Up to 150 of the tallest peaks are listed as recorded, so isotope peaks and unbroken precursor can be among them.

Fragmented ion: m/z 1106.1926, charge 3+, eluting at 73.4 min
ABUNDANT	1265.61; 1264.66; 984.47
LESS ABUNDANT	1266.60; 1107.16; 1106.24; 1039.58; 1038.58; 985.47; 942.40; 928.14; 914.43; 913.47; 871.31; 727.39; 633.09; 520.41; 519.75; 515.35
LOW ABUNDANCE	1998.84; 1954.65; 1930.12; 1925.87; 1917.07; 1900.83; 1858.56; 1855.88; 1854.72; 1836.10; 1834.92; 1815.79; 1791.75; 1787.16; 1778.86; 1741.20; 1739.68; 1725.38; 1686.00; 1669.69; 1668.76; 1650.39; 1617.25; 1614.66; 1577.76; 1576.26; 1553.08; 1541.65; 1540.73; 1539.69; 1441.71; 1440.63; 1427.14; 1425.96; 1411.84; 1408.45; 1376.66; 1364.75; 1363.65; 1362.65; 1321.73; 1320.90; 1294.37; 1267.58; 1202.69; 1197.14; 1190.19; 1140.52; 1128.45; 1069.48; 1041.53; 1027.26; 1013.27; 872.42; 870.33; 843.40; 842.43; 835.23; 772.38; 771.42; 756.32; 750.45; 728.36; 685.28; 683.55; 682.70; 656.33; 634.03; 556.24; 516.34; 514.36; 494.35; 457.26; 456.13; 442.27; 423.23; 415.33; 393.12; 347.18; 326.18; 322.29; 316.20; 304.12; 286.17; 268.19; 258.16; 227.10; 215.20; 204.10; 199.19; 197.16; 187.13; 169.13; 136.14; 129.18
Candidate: HSSSGSLAWAPDDEVEADVVPEPVAGAQPAAEK [confident]
Formula: C143H218N38O53 | Precursor mass error: +0.9 ppm | Matched intensity: 60% | Backbone bonds with an ion: 18 of 32 | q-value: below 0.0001 | Protein: Arf-GAP with GTPase, ANK repeat and PH domain-containing protein 1 (Agap1, E9Q3K3) | Neutral mass: 3315.556 Da | Residues whose order the peaks leave open: H1-G5, S6-L7, P11-E14, P21-E22, P23-V24, G26-A27, P29-A30, A31-K33
Annotation:
347.18  y3
515.35  y5
322.29  y6++
771.42  y8
842.43  y9
1038.58  y11
519.75  y11++
1264.66  y13
633.09  y13++
1363.65  y14
682.70  y14++
1202.69  y24++
456.13  b5
656.33  b7
727.39  b8
913.47  b9
457.26  b9++
984.47  b10
1440.63  b14
1539.69  b15
1668.76  b16
870.33  b17++
928.14  b18++
1027.26  b20++
129.18  y1-H2O
197.16  a2
516.34  y5 iso1
728.36  b8 iso1
772.38  y8 iso1
843.40  y9 iso1
914.43  b9 iso1
985.47  b10 iso1
1039.58  y11 iso1
1265.61  y13 iso1
1364.75  y14 iso1
1540.73  b15 iso1
1669.69  b16 iso1

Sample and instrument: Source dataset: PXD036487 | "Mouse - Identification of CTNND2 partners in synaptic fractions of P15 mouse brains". This one is from Mus musculus. Experimental condition: strain: Swiss; material: brain synaptic membrane fraction; time: postnatal day 15. Digestion was done with trypsin. The spectra come from Orbitrap Fusion, and fragmentation was by HCD. The fragment scans are low resolution (about ±0.5 m/z).